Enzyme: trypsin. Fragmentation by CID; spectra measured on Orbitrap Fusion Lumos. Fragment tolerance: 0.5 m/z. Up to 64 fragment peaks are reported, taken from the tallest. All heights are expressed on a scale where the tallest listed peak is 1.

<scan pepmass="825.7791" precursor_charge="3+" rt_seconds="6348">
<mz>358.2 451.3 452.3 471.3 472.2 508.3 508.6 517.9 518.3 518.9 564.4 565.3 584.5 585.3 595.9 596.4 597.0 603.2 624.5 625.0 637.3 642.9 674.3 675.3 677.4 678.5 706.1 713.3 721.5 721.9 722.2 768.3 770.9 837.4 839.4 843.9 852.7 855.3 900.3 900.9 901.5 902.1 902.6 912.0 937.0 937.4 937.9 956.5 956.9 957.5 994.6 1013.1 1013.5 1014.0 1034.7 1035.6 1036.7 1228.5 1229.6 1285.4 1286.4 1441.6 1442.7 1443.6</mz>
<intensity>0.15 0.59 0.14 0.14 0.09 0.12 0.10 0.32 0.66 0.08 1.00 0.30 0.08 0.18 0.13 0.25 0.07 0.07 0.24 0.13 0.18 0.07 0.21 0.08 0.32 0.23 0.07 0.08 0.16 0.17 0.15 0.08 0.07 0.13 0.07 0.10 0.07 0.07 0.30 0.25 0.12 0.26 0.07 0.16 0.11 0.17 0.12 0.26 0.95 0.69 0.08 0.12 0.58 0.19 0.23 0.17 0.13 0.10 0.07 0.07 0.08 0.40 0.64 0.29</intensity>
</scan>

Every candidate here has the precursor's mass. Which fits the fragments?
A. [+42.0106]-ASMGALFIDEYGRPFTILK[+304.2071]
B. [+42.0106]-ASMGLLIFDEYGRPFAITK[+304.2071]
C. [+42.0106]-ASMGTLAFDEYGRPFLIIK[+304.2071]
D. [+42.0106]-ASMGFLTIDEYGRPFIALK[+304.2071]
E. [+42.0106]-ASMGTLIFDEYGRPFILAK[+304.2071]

C = [+42.0106]-ASMGTLAFDEYGRPFLIIK[+304.2071]. Match counts for b and y ions: 6 for A, 4 for B, 22 for C, 5 for D and 4 for E.

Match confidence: confident, 99%
Annotation:
ion	m/z
y(1)	451.3
y(1) isotope	452.3
y(9)^3+	471.3
y(6)^2+	518.3
y(2)	564.4
y(2) isotope	565.3
b(6)-18	585.3
b(6)	603.2
y(8)^2+	624.5
b(7)	674.3
b(7) isotope	675.3
y(3)	677.4
y(9)^2+	706.1
b(13)^2+	721.5
y(10)^2+	770.9
b(15)^2+	843.9
b(16)^2+	900.3
y(13)^2+	937.0
b(17)^2+	956.9
b(18)^2+	1013.5
y(6)	1034.7
y(6) isotope	1035.6
b(11)	1228.5
b(11) isotope	1229.6
b(12)	1285.4
b(13)	1441.6